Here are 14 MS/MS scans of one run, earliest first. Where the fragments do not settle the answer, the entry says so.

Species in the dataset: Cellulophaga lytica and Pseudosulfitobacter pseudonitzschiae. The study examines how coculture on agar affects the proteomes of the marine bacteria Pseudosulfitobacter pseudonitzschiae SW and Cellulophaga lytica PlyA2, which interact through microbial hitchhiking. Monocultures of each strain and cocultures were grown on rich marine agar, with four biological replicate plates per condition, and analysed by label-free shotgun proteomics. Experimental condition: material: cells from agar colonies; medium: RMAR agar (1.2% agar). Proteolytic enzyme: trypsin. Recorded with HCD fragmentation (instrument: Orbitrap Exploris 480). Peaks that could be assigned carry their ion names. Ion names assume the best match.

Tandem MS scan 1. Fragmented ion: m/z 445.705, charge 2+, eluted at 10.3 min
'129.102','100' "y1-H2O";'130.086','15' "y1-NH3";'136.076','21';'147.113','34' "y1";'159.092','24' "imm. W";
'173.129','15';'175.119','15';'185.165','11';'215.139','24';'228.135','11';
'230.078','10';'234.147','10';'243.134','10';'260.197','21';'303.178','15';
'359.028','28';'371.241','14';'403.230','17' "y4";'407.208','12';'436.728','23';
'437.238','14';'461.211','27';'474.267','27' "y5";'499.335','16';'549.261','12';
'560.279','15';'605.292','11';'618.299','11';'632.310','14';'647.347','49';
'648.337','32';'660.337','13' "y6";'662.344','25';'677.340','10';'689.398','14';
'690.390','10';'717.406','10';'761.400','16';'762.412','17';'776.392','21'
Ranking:
1. DDWAGQAK | firm
Explained intensity: 29%; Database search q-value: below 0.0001; Organism: Cellulophaga lytica

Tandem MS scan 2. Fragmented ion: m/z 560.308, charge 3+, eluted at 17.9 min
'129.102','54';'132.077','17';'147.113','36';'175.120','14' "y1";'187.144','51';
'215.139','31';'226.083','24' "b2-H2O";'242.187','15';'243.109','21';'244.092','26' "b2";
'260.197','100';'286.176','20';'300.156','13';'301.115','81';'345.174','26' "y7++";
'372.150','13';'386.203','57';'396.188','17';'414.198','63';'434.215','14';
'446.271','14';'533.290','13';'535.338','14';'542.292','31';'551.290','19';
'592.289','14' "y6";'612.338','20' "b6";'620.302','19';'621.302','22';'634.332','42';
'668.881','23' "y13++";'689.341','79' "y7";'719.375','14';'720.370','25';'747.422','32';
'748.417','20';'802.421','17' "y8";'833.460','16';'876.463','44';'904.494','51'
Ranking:
1. ENVIVGHKIPAGTGMR | good
Explained intensity: 20%; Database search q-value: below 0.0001; Organism: Cellulophaga lytica

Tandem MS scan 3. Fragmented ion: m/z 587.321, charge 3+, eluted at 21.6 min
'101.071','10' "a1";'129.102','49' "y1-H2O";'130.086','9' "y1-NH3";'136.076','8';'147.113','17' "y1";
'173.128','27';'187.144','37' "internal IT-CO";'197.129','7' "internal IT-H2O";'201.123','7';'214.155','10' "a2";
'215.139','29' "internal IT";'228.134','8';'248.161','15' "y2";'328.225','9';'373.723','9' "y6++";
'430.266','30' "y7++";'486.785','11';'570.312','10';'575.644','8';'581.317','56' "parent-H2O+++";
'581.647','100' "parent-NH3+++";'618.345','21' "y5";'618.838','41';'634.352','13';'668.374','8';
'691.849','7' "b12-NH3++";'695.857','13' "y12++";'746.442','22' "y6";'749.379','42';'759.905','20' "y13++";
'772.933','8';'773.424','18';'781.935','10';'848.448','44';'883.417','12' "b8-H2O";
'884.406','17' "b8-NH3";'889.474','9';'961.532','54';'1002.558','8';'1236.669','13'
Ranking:
1. QLKDATEDIKQEITK | firm
Explained intensity: 58%; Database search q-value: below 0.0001; Organism: Cellulophaga lytica

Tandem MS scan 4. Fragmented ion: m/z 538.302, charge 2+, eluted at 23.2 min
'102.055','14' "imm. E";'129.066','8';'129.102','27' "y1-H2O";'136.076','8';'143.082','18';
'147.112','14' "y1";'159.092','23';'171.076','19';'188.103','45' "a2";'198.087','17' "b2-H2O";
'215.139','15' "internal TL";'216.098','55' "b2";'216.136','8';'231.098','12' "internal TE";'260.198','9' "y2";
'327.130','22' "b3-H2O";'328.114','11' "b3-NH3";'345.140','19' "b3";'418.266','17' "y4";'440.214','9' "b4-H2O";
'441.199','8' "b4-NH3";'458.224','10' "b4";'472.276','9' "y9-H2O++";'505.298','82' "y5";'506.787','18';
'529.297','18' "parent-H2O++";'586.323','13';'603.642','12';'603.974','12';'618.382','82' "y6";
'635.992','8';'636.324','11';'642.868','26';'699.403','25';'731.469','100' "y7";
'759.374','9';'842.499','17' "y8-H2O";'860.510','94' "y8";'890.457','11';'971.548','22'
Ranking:
1. NTELISGTLK | good
Explained intensity: 74%; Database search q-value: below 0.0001; Organism: Cellulophaga lytica

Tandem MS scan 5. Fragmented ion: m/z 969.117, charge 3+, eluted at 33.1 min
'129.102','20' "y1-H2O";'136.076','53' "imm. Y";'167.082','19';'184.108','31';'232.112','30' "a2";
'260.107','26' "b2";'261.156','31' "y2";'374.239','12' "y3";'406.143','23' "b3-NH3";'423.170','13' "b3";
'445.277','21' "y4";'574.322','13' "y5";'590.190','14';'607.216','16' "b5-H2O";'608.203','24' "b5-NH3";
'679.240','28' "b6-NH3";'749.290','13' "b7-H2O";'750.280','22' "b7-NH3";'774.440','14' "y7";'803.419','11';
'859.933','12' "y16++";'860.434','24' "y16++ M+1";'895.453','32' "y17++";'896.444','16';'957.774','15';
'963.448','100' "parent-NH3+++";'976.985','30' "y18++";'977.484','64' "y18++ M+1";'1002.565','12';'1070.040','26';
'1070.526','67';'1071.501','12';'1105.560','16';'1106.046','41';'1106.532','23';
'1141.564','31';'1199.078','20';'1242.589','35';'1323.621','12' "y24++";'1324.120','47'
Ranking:
1. QMYSDAAWYANGNSDTKDLSLEALNK | firm
Explained intensity: 59%; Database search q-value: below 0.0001; Organism: Cellulophaga lytica

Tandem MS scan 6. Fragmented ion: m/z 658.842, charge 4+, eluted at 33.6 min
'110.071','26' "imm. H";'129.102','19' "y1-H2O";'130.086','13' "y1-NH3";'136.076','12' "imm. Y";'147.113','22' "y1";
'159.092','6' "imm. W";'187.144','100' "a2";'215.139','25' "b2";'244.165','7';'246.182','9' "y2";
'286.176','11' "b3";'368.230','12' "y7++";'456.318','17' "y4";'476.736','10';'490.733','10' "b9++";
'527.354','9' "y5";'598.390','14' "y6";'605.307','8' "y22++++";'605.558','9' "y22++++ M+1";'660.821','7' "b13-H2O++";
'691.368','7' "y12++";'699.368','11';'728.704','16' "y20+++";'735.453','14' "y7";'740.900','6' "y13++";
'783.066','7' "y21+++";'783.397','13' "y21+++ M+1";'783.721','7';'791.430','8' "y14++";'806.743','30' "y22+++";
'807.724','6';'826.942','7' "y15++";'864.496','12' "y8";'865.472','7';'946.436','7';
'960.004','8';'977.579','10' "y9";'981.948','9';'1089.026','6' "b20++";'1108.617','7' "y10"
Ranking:
1. TIAYHEAGHATVSWMLEHAAPLVK | firm
Explained intensity: 87%; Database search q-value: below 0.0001; Organism: Cellulophaga lytica

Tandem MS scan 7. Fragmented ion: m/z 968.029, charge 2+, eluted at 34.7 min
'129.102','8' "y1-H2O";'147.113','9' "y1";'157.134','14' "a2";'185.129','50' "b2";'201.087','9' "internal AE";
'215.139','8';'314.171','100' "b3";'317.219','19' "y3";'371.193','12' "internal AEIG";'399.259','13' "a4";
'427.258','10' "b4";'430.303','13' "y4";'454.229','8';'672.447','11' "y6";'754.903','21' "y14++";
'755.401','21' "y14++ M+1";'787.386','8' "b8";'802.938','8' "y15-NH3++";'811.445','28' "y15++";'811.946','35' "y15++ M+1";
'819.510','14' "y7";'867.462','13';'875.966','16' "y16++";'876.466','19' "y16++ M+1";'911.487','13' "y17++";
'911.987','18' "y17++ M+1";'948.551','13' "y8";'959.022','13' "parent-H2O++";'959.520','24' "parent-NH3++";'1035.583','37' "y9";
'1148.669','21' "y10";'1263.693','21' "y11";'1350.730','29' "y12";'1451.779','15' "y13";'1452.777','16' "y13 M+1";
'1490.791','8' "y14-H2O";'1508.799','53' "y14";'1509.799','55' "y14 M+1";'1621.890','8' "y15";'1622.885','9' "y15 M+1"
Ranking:
1. IAEIGTSDLSEFNKLGLK | firm
Explained intensity: 96%; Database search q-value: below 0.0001; Organism: Cellulophaga lytica

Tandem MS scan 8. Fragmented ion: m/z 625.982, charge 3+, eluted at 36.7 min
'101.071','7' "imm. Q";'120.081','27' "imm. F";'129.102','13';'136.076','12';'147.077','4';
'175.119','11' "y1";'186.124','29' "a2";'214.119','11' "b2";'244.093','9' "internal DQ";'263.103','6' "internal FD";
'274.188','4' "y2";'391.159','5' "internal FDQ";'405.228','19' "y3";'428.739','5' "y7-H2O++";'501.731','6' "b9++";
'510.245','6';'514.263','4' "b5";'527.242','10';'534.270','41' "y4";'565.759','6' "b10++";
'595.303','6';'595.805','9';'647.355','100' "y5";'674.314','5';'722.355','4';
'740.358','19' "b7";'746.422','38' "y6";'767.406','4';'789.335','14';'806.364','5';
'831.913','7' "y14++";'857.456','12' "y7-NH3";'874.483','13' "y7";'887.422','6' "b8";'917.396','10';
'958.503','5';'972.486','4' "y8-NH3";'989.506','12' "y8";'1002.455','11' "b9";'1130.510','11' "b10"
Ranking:
1. NVKDGPEFDQVLEMVR | firm
Explained intensity: 79%; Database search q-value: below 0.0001; Organism: Cellulophaga lytica

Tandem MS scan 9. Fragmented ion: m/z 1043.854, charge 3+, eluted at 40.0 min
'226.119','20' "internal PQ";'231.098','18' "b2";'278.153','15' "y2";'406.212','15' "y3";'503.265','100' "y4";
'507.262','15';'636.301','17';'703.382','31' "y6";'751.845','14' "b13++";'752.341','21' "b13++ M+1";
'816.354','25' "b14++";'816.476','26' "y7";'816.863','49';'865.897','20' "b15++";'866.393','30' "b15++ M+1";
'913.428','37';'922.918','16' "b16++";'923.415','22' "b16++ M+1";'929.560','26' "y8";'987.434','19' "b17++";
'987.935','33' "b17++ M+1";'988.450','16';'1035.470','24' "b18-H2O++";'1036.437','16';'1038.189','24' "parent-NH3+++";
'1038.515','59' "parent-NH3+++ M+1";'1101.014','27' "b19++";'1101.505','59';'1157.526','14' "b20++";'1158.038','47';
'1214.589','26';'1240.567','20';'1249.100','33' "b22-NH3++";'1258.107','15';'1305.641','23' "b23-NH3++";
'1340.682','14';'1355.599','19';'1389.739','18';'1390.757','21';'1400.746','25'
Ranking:
1. TEGYC[+71.0371]DALRDHGLEVNENLILSLPQMK | good
Organism: Cellulophaga lytica

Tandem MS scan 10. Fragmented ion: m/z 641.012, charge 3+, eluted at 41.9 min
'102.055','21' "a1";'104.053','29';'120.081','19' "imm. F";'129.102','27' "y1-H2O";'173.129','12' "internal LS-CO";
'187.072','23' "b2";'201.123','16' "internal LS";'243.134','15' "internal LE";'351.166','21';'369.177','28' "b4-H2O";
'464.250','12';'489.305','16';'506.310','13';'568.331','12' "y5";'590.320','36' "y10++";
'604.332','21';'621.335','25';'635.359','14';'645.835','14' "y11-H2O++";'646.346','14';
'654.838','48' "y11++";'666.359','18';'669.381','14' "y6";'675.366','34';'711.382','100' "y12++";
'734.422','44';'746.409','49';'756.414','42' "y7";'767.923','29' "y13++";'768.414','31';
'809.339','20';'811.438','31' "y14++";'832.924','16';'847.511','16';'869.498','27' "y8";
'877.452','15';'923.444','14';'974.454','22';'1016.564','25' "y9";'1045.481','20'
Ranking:
1. EGLSILEYFISTHGARK | firm
Explained intensity: 54%; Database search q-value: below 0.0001; Organism: Cellulophaga lytica

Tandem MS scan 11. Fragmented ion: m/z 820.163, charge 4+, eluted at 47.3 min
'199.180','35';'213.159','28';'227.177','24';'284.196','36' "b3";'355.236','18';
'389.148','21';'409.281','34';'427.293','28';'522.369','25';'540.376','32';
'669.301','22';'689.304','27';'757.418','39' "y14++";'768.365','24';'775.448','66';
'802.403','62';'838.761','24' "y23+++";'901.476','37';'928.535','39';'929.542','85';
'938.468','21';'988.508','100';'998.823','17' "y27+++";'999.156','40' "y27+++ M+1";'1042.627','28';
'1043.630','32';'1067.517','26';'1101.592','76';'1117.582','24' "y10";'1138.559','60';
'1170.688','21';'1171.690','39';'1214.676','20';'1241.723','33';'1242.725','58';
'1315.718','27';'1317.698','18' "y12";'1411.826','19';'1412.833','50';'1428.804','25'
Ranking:
1. LGLGYEMPC[+71.0371]KAVEGMNPVTVAEEVSKAVER | tentative
Probably mixed in: IVITLLSVLEQNNGK/2 at m/z 820.98, with 213.159 [b2], 427.293 [b4], 540.376 [b5], 802.403 [y7], 901.476 [y8], 988.508 [y9], 1101.592 [y10], 1214.676 [y11], 1315.718 [y12], 1428.804 [y13]

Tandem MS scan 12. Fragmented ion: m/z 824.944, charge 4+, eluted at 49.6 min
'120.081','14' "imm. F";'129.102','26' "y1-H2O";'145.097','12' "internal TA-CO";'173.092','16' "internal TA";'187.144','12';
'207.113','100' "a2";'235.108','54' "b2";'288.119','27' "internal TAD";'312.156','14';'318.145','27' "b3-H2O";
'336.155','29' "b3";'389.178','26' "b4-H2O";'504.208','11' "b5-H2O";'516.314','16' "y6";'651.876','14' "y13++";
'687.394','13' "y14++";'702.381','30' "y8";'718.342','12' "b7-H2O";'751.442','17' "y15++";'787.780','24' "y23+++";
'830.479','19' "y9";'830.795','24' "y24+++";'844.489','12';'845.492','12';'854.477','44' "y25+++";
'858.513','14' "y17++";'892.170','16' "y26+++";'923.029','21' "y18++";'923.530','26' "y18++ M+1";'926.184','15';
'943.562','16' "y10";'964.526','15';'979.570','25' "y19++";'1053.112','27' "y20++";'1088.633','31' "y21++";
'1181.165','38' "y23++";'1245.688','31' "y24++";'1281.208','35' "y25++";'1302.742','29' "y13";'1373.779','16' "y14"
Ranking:
1. SFTADTLAEGQAFLETLKAPYVLKADGLAAGK | firm
Explained intensity: 92%; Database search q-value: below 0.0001; Organism: Cellulophaga lytica

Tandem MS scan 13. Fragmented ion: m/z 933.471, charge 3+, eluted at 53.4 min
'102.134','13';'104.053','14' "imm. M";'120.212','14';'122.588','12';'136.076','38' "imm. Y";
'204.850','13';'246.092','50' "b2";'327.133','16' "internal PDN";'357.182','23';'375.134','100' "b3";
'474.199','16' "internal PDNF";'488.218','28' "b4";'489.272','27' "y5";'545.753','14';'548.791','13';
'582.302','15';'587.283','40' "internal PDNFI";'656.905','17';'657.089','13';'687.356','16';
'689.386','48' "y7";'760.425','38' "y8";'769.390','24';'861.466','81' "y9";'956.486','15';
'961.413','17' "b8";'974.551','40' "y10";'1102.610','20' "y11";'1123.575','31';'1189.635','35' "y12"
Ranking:
1. MNELPDNFIVYATTSQLTASLGDGLK | good
Explained intensity: 72%; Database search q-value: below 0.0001; Organism: Cellulophaga lytica

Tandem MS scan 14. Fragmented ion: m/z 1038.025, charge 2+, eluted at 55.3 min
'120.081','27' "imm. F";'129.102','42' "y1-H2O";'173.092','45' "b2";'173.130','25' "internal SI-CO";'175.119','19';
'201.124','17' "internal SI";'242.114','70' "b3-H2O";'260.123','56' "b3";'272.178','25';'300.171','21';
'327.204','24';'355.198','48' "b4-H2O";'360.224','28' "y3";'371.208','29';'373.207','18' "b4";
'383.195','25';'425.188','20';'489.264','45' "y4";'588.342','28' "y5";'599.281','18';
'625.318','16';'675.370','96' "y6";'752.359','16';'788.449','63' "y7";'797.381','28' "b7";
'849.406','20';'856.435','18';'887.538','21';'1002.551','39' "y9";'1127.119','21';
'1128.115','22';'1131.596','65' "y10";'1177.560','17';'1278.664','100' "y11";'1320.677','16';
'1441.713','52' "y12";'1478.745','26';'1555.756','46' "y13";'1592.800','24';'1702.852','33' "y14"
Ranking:
1. TASIFNYFEDVISVENVK | firm
Explained intensity: 71%; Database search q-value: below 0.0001; Organism: Cellulophaga lytica